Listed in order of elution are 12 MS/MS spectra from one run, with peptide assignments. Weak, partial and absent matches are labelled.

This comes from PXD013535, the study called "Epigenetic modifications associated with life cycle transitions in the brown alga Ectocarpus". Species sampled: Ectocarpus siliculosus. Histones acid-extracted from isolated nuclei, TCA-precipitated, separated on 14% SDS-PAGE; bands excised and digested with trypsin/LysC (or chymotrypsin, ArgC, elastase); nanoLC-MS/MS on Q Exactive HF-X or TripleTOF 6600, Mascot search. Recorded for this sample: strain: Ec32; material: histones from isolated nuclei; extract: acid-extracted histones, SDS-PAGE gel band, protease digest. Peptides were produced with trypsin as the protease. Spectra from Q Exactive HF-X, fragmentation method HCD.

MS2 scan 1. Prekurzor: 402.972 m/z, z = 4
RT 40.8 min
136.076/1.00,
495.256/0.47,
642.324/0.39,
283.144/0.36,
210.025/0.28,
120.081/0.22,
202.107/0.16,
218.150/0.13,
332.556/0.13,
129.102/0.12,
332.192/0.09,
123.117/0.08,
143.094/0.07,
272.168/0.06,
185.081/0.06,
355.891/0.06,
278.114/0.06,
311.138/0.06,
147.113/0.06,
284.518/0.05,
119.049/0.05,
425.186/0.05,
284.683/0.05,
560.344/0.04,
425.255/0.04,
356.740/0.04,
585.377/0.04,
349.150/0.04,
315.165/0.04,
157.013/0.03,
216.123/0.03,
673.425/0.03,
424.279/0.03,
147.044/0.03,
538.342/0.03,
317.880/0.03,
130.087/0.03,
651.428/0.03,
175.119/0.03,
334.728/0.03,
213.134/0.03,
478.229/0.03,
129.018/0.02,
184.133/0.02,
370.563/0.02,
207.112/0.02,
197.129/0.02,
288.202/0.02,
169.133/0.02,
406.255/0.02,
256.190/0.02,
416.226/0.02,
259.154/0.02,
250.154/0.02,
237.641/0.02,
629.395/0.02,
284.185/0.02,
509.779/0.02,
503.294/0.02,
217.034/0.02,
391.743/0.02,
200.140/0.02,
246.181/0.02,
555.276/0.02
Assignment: MKEIAEAYLGKEVK
Chance of being right: 90%
Monoisotopic mass: 1607.8593 Da; Bond coverage: 4 of 13; Protein match: Molecular chaperones HSP70/HSC70, HSP70 superfamily (HSP, D8LI58); Protein positions: 178-191; Organism: Ectocarpus siliculosus; Order not shown by the fragments: M1-Y8, G10-E12
Assigned peaks:
immonium Y 136.08
y1-18 129.10
y1 147.11
y5 560.34
internal-GKE 315.17
y6 673.43
y1-17 130.09
y9-18^2 509.78
y2 246.18

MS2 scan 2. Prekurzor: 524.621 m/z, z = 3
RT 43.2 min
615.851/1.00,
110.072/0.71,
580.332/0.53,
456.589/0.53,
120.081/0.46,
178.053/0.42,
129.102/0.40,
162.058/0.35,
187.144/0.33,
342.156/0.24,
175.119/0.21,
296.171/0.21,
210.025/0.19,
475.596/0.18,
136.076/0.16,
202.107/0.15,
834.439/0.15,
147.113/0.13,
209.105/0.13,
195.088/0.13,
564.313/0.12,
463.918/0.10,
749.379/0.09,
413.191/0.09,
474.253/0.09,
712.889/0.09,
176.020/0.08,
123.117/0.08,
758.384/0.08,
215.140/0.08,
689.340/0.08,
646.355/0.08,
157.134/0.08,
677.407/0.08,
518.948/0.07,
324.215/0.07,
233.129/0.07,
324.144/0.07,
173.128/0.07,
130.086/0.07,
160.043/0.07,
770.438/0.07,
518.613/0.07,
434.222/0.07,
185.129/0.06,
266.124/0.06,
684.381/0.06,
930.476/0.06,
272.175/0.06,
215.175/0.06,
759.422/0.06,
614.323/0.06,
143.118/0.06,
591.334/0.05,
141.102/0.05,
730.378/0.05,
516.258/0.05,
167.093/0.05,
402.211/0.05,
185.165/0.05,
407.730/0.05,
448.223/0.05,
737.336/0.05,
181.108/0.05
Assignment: FGHAIVAGIDRYPR
Chance of being right: 99%
Monoisotopic mass: 1570.8368 Da; Bond coverage: 8 of 13; Protein match: 60S ribosomal protein L27 (Esi_0016_0132, D7FLL5); Protein positions: 57-70; Organism: Ectocarpus siliculosus; Order not shown by the fragments: I5-V6, A7-D10, R11-Y12
Assigned peaks:
y11^2 615.85
immonium H 110.07
y10^2 580.33
y12^3 456.59
immonium F 120.08
b3 342.16
y1 175.12
y4^2 296.17
y13^3 475.60
immonium Y 136.08
internal-HA 209.11
internal-GH 195.09
b4 413.19
y8^2 474.25
y13^2 712.89
y5-17 689.34
internal-AI-28 157.13
parent-17^3 518.95
b3-18 324.14
parent-18^3 518.61
internal-AI 185.13
internal-GHA 266.12
y12^2 684.38
y8-17 930.48
y2 272.18
y4 591.33
internal-GH-28 167.09
internal-HA-28 181.11

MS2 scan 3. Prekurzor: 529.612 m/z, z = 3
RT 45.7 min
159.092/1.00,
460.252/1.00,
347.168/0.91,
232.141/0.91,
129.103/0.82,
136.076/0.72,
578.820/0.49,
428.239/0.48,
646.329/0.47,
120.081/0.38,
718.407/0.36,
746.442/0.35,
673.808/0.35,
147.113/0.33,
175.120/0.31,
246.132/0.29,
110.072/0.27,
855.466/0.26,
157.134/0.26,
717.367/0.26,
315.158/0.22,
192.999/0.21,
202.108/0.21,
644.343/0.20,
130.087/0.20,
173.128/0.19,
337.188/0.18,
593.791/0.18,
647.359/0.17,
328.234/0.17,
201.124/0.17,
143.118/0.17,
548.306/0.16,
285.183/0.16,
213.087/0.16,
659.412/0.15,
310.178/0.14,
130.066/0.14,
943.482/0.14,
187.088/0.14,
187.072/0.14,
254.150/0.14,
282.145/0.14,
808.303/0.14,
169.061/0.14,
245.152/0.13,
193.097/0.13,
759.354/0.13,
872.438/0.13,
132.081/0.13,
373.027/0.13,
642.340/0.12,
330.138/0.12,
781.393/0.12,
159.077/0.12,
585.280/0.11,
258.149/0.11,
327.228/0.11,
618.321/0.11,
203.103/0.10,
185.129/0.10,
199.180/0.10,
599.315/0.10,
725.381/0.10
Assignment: EGLMTTVHAVTATQK
Chance of being right: 99%
Monoisotopic mass: 1585.8134 Da; Bond coverage: 7 of 14; Order not shown by the fragments: E1-G2, T5-V7, A9-V10, T11-Q14
Assigned peaks:
y1-18 129.10
y11^2 578.82
y8^2 428.24
y7 718.41
y1 147.11
immonium H 110.07
y8 855.47
y12^2 644.34
y1-17 130.09
y5 548.31
b2 187.07
b3-18 282.15
b2-18 169.06
a2 159.08
y2-17 258.15

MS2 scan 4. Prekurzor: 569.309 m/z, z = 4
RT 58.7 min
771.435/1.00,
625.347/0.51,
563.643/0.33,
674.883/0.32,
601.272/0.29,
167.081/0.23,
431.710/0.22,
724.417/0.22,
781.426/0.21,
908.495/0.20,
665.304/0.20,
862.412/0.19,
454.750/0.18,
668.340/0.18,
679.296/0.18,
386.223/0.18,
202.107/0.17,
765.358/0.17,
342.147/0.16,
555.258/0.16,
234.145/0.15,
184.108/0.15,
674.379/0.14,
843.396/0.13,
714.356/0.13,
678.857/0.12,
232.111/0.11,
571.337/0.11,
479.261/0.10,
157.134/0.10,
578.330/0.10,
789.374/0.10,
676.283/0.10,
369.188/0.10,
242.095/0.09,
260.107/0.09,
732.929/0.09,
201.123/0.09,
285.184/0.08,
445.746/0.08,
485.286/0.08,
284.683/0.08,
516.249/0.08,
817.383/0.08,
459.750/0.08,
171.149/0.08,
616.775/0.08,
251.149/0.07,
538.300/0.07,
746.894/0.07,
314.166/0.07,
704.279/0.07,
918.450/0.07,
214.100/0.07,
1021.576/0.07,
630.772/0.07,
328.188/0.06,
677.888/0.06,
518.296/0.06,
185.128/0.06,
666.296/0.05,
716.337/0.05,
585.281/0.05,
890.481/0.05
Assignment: ALYDIESQNVNTLIRPDGKK
Chance of being right: 60%
Assigned peaks:
y6^3 234.15
y10^2 571.34
a2 157.13
y13-18^2 732.93
y12^2 677.89
b2 185.13
Probable co-eluting peptide: QMVVDIIHPGVANVSK, charge 3, m/z 569.65; its peaks: b2 260.11, y5 518.30, y7 674.38, y8 771.44, y9 908.50, y10 1021.58

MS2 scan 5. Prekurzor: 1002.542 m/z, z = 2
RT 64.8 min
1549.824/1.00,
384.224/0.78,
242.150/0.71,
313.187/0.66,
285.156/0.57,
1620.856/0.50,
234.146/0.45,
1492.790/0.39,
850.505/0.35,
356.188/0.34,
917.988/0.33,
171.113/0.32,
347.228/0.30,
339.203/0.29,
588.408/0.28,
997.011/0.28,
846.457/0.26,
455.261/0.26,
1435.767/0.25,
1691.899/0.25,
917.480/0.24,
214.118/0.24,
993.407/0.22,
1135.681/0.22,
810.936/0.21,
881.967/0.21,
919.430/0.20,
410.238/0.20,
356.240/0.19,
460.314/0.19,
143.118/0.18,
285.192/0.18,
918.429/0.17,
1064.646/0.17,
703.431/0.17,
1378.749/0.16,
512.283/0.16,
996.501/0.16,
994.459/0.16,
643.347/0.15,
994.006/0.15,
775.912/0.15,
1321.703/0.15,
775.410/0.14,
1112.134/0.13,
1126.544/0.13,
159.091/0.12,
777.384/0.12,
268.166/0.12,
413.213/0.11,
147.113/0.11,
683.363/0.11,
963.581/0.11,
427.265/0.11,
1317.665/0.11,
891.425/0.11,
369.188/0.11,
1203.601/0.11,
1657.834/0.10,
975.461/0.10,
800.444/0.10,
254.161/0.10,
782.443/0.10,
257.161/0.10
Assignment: AVAAAAGGGGGEATIFDKIISK
Chance of being right: 99%
Monoisotopic mass: 2003.0688 Da; Bond coverage: 18 of 21; Protein match: HIT domain-containing protein (Esi_0030_0182, D8LKN0); Protein positions: 81-102; Organism: Ectocarpus siliculosus; Order not shown by the fragments: A1-V2, G10-E12
Assigned peaks:
y16 1549.82
b5 384.22
b3 242.15
b4 313.19
internal-AAAA 285.16
y17 1620.86
y2 234.15
y15 1492.79
y7 850.51
y20^2 isotope 917.99
b2 171.11
y3 347.23
y5 588.41
y18^2 846.46
b6 455.26
y14 1435.77
y18 1691.90
y20^2 917.48
internal-AAA 214.12
y10 1135.68
y17^2 810.94
y19^2 881.97
y4 460.31
a2 143.12
a4 285.19
y9 1064.65
y6 703.43
y13 1378.75
b7 512.28
y16^2 isotope 775.91
y16^2 775.41
y1 147.11
y8 963.58
a6 427.27
b19 1657.83

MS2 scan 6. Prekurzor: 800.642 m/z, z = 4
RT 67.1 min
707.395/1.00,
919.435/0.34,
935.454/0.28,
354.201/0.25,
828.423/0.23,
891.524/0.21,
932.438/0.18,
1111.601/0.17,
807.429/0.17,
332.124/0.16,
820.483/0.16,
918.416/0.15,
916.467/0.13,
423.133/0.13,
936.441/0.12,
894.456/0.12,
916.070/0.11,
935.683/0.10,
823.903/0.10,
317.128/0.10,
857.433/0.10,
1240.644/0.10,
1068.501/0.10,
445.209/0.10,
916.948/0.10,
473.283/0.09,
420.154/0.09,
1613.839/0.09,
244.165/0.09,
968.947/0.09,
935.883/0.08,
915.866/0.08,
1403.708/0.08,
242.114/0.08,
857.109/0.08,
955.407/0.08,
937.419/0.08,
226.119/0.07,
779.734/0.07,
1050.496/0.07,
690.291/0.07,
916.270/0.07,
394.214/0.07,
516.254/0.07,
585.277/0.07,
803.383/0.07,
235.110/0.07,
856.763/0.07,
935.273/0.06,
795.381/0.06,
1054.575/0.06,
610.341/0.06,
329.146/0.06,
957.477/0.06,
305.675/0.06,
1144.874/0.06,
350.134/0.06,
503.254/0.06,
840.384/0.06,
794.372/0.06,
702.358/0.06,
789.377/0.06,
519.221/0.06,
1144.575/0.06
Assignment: TTGC[+57.0215]VLDSGDGVSHTVPIYEGYALPHAINR
Chance of being right: 90%
Monoisotopic mass: 3198.5404 Da; Bond coverage: 13 of 29; Protein match: Actin (ACT1, D7FQK6); Protein positions: 149-178; Organism: Ectocarpus siliculosus; Order not shown by the fragments: T1-C4, D7-V16, P17-I18, A27-R30
Assigned peaks:
y6 707.40
y6^2 354.20
y8 891.52
y10 1111.60
y14^2 807.43
internal-YEG-18 332.12
y7 820.48
y25^3 894.46
internal-GC[+57.0215]V 317.13
y11 1240.64
y4 473.28
b4 420.15
y14 1613.84
y12 1403.71
b3-18 242.11
y24^3 856.76
y9 1054.58
y5 610.34
internal-GDGV 329.15
y5^2 305.68
internal-YEG 350.13
internal-PIYE 503.25
y12^2 702.36
b5 519.22

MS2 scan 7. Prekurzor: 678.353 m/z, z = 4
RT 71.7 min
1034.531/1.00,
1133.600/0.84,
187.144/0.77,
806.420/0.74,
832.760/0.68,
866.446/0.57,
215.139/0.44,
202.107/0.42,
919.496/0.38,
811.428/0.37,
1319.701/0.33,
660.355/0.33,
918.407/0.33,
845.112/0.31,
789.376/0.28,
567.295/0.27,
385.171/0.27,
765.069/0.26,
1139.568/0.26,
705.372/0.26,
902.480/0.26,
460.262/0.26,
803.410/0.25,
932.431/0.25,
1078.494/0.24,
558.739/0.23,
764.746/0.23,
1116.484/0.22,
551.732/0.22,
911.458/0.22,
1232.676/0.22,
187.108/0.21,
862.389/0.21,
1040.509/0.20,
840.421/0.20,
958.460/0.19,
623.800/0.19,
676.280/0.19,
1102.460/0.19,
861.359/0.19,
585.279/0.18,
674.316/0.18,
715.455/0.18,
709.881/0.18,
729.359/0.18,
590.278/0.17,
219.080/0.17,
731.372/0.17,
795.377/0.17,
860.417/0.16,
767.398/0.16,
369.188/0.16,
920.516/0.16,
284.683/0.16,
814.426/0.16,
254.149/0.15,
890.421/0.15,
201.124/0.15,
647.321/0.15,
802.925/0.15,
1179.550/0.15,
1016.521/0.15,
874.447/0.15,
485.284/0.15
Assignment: LTGM[+15.9949]SFRVPTADVSVVDLTC[+57.0215]R[+14.0157]LDK
Chance of being right: 90%
Lower-ranked matches: LTGM[+15.9949]SFRVPTADVSVVDLTC[+57.0215]RLDK[+14.0157] (prob. 5%)
Positional isomers that this scan does not fully resolve.
Monoisotopic mass: 2709.3830 Da; Bond coverage: 13 of 23; Protein match: glyceraldehyde-3-phosphate dehydrogenase (phosphorylating) (TPI/GAP, D7FP79); Protein positions: 479-502; Organism: Ectocarpus siliculosus; Order not shown by the fragments: G3-M4, S5-T10, C20-K24
Assigned peaks for the first candidate:
y8 1034.53
y9 1133.60
a2 187.14
y6 806.42
y22^3 832.76
y23^3 866.45
b2 215.14
y7 919.50
y11 1319.70
y11^2 660.36
y9^2 567.30
internal-PTAD 385.17
y5 705.37
y7-17 902.48
y7^2 460.26
y20^3 764.75
y10 1232.68
internal-VS 187.11
y12^2 709.88
y13^2 767.40
b3-18 254.15
y14^2 802.93
y8-18 1016.52

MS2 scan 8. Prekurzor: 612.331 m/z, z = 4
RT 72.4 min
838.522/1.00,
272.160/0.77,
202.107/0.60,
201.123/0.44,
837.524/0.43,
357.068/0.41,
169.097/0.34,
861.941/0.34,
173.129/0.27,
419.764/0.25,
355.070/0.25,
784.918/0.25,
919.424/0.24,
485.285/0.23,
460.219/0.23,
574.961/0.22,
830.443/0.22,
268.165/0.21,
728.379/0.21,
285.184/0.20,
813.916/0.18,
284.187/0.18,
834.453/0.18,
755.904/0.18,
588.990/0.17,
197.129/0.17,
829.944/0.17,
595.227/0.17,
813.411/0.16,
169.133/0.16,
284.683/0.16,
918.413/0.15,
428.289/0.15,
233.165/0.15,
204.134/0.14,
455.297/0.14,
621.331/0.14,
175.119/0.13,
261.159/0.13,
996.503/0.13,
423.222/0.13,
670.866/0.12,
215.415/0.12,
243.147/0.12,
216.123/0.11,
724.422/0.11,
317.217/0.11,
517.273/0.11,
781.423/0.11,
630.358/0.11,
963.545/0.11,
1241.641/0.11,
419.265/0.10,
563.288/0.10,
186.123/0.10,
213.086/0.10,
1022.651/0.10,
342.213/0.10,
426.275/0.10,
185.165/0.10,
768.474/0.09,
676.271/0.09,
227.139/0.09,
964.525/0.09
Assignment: INKVPATPDEALRTSLM[+15.9949]GIFEK
Chance of being right: 60%
Assigned peaks:
y15^2 861.94
y15^3 574.96
y15-64^2 isotope 830.44
b5-17^2 268.17
y14^2 isotope 813.92
y13^2 755.90
y15-64^2 829.94
y14^2 813.41
b4 455.30
y18^2 996.50
y3 423.22
b7 724.42

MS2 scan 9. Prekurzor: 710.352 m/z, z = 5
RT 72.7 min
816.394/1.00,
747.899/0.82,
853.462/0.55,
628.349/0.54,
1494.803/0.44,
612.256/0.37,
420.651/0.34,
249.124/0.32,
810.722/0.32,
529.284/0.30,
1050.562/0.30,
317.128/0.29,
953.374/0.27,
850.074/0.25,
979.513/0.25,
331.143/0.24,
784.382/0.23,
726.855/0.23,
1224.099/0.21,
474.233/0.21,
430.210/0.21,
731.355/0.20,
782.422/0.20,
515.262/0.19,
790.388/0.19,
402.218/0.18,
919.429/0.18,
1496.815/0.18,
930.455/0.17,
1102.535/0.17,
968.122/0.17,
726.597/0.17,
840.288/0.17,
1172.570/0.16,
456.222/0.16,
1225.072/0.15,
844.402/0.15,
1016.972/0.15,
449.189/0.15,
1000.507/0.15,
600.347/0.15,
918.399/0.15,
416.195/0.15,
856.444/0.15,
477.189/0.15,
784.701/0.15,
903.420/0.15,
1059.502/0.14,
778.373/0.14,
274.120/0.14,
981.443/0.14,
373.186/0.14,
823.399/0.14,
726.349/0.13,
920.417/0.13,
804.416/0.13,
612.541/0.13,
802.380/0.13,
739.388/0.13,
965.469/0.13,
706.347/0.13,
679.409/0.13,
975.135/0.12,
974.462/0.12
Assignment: VVIC[+57.0215]GVPGAFTPTC[+57.0215]DDNHLPSFIANADKFKEK
Chance of being right: 90%
Monoisotopic mass: 3546.7276 Da; Bond coverage: 10 of 31; Protein match: Peroxyredoxin (PRX5, D8LG20); Protein positions: 81-112; Organism: Ectocarpus siliculosus; Order not shown by the fragments: V1-G5, P7-G8, P12-L19, P20-I23, N25-D27, K28-K32
Assigned peaks:
y21^3 816.39
y13^2 747.90
b9 853.46
b6 628.35
y13 1494.80
b5 529.28
y9 1050.56
internal-C[+57.0215]GV 317.13
y22^3 850.07
y8 979.51
internal-IC[+57.0215]G 331.14
y21^2 1224.10
internal-PGAFT 474.23
internal-VIC[+57.0215]G 430.21
b8 782.42
internal-PGAF 373.19
y13-17^2 739.39
y5 679.41

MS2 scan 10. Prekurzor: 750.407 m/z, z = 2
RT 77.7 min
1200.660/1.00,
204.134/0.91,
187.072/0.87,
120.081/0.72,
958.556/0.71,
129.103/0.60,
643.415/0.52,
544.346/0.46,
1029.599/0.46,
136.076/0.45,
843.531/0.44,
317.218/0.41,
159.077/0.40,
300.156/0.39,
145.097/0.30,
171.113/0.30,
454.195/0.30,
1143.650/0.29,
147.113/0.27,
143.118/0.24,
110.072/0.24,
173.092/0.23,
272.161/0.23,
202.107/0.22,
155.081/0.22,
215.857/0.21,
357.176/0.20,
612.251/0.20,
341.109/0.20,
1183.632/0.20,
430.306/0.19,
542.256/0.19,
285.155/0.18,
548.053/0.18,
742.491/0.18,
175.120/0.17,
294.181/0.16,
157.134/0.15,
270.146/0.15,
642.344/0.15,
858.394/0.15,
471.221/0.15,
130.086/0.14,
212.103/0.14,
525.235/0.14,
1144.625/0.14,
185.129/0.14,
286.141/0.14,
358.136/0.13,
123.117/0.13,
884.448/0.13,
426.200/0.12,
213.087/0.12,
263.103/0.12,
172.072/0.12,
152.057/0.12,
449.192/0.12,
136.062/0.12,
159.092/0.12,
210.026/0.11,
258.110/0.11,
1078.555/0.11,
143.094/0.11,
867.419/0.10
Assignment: DAIGNADTVVNLIGK
Chance of being right: 99%
Monoisotopic mass: 1498.7991 Da; Bond coverage: 12 of 14; Protein match: NADH dehydrogenase (Ubiquinone) (NDA, D7FUY2); Protein positions: 103-117; Organism: Ectocarpus siliculosus; Order not shown by the fragments: D1-A2, T8-V9
Assigned peaks:
y12 1200.66
y2 204.13
b2 187.07
y9 958.56
y1-18 129.10
y6 643.42
y5 544.35
y10 1029.60
y8 843.53
y3 317.22
a2 159.08
b3 300.16
internal-IG 171.11
b5-17 454.20
y1 147.11
internal-IG-28 143.12
a3 272.16
b4 357.18
y12-17 1183.63
y4 430.31
b6 542.26
internal-IGN 285.16
internal-AI-28 157.13
b5 471.22
y1-17 130.09
b6-17 525.24
internal-AI 185.13
internal-GNAD 358.14
internal-GN 172.07

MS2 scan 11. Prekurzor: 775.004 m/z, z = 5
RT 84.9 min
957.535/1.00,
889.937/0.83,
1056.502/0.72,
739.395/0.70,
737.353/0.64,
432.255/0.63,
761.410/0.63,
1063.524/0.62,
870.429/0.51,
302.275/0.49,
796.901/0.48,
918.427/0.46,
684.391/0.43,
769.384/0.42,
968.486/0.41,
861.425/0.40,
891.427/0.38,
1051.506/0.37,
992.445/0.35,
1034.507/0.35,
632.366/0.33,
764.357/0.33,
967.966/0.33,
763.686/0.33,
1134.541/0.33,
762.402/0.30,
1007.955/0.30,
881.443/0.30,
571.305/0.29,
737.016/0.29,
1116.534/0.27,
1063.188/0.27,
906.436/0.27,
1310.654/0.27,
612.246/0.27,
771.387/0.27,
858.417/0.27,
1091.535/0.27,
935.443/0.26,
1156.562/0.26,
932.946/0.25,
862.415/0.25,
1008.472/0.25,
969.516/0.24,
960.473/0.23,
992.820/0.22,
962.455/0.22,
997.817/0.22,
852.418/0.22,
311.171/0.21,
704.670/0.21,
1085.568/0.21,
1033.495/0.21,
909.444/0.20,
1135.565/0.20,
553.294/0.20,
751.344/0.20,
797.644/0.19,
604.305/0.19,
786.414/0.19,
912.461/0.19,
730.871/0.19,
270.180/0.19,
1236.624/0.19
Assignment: VAALSELPVNYILTHDSIGVGEDGPTHQPVETVSGLR
Chance of being right: 90%
Monoisotopic mass: 3869.9799 Da; Bond coverage: 12 of 36; Protein match: transketolase (Esi_0002_0327, D7FQF5); Protein positions: 514-550; Organism: Ectocarpus siliculosus; Order not shown by the fragments: V1-E6, P8-V9, N10-I18, G19-V20, G24-Q28, P29-V30, T32-V33, S34-R37
Assigned peaks:
y9 957.54
y17^2 889.94
y14^2 739.40
y4 432.26
y7 761.41
y30^3 isotope 1063.52
y15^2 796.90
b7 684.39
y16^2 861.43
y6 632.37
y19^2 967.97
b6 571.31
y22-18^2 1116.53
y30^3 1063.19
parent-18^5 771.39
y28^3 997.82
y16-18^2 852.42
internal-PVN 311.17
b6-18 553.29
y14-17^2 730.87
internal-IGV 270.18

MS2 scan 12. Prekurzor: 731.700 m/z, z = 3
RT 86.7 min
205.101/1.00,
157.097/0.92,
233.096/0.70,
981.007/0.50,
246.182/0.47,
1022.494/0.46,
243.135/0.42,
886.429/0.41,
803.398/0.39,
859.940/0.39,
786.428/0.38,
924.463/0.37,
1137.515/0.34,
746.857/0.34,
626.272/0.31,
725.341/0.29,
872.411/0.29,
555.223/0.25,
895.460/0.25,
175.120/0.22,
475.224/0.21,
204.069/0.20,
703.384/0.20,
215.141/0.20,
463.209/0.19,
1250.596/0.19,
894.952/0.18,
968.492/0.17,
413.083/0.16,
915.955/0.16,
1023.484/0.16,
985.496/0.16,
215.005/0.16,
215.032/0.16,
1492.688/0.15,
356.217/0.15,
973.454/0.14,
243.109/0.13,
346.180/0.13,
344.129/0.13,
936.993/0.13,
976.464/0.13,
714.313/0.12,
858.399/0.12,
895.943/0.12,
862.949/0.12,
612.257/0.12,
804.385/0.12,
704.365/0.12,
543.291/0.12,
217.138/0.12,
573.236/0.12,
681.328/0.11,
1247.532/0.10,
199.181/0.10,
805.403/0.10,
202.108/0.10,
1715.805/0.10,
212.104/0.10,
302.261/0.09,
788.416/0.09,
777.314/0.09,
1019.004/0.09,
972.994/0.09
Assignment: TMLELLNQLDGFDERGDVK
Chance of being right: 99%
Monoisotopic mass: 2192.0783 Da; Bond coverage: 9 of 18; Protein match: AAA+ ATPase domain-containing protein (Esi_0453_0018, D7G1N3); Protein positions: 314-332; Organism: Ectocarpus siliculosus; Order not shown by the fragments: T1-M2, N7-Q8, G11-D17, V18-K19
Assigned peaks:
a2 205.10
b2 233.10
y17^2 981.01
y2 246.18
y9 1022.49
internal-LE 243.14
y14^2 803.40
y15^2 859.94
y16^2 924.46
y10 1137.52
y13^2 746.86
b4 475.22
internal-LE-28 215.14
y11 1250.60
y16-17^2 915.96
internal-LEL 356.22
internal-NQ 243.11
b3 346.18
y12-17^2 681.33